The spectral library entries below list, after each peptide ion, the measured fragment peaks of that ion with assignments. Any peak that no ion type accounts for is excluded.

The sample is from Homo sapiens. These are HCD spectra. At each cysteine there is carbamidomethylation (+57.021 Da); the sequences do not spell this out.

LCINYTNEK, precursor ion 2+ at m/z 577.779
881.434|9999 y7
768.350|9486 y6
274.121|9423 b2
129.102|6581 y1-H2O
246.126|5722 y4^2+
1041.472|4367 y8
491.243|4145 y4
136.075|3667 imm. Y
147.112|3506 y1
654.302|3474 y5
133.043|2668 imm. C(cam)
130.086|1893 y1-NH3
102.055|1789 imm. E
390.198|1462 y3
751.323|924 y6-NH3
278.112|883 internal NY
216.097|690 internal TN
258.144|673 y2-H2O
244.092|637 internal NE
864.400|560 y7-NH3
228.133|542 internal IN
521.230|539 y8^2+
Estimated confidence: firm

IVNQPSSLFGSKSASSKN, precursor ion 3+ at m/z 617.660
698.857|9999 y14^2+
185.165|6843 a2
865.438|5153 y9
1396.709|3838 y14
1012.506|3815 y10
213.160|3474 b2
243.109|3368 internal NQ
506.757|1502 y10^2+
753.882|1263 y15-H2O^2+
808.416|1260 y8
1299.653|1095 y13
820.409|1072 y16^2+ isotope
327.203|1052 b3
1213.626|917 y12 isotope
869.442|883 y17^2+
1125.593|837 y11
721.385|804 y7
819.908|800 y16^2+
650.331|699 y13^2+
342.178|690 internal VNQ
1212.624|656 y12
214.119|654 internal VN
762.888|580 y15^2+
385.208|415 internal PSSL
690.355|394 y14-H2O^2+ isotope
185.092|367 internal PS
606.815|357 y12^2+
532.278|320 internal PSSLF
839.462|296 b8
272.124|287 internal PSS
811.394|280 y16-NH3^2+
404.712|277 y8^2+
1378.696|270 y14-H2O
433.223|269 y9^2+
689.852|261 y14-H2O^2+
Estimated confidence: firm

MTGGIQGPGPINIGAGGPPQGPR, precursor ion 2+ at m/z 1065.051
893.458|9999 y10
1541.815|5688 y17
1484.799|5336 y16
1120.585|5170 y12
771.411|4152 y17^2+
742.901|3867 y16^2+
765.399|3513 y8
651.357|3415 y6
1006.543|3147 y11
1330.722|3000 y14
329.191|2104 y3
836.438|1777 y9
1056.548|1748 precursor-H2O^2+ isotope
432.227|1721 a5
835.443|1692 y18^2+
347.138|1507 b4
708.379|1462 y7
1669.881|1343 y18
460.223|1341 b5
1056.046|1193 precursor-H2O^2+
588.281|1144 b6
1387.749|1100 y15
645.302|1064 b7
1236.648|958 b13
627.292|886 b7-H2O
1009.512|813 b11
781.366|796 b9-H2O
570.267|779 b6-H2O
272.171|731 y2
554.307|665 y5
442.212|648 b5-H2O
949.509|637 y21^2+ isotope
799.371|543 b9
665.866|456 y14^2+
216.098|448 internal TGG
592.345|444 internal PGPINI
356.193|423 internal GGIQ
479.261|407 internal PGPIN
991.509|403 b11-H2O
949.002|395 y21^2+
228.134|382 internal IN
233.095|378 b2
1233.667|373 y13
992.495|368 b11-NH3
365.218|360 internal PGPI
Estimated confidence: firm